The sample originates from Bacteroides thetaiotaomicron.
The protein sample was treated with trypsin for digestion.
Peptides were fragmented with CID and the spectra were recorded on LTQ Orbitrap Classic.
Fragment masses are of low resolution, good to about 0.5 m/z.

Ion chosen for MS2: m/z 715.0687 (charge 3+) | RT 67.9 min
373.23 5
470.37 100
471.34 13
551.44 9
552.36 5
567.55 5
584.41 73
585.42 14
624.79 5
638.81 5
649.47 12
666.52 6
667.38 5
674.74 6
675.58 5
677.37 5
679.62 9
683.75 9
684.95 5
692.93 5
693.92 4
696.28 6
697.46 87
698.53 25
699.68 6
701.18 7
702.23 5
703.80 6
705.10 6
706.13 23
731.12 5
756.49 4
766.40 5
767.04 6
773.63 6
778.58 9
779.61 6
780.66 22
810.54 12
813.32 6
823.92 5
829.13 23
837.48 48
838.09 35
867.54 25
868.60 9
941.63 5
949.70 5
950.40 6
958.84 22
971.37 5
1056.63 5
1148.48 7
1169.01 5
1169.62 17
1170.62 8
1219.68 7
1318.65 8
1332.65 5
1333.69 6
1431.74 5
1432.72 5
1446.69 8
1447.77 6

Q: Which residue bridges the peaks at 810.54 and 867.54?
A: The observed gap, 57.00, agrees with the residue mass of glycine (G), 57.02.

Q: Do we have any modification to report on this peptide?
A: No.

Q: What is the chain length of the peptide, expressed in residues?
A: It contains 20 residues.

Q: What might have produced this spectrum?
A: {"VKPGGILIYDGYGIINPPTR": "99%"}

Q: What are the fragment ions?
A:
y4: 470.37
y6: 697.46
y5: 584.41
b16++: 837.48
y8: 867.54
y6 M+1: 698.53
y18++: 958.84
b15++: 780.66
y5 M+1: 585.42
y7: 810.54
y12++: 683.75
y8 M+1: 868.60
b8: 778.58
b13: 1333.69
b10: 1056.63
b12++: 638.81
y3: 373.23
b9: 941.63

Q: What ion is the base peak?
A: The peak at m/z 470.37 is the ion y4, which here means the last 4 residues (PPTR), charge 1+.

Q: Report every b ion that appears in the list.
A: b8, b9, b10, b12, b13, b15 and b16.

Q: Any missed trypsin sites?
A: Zero missed sites.

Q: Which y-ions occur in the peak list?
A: y3, y4, y5, y6, y7, y8, y12 and y18.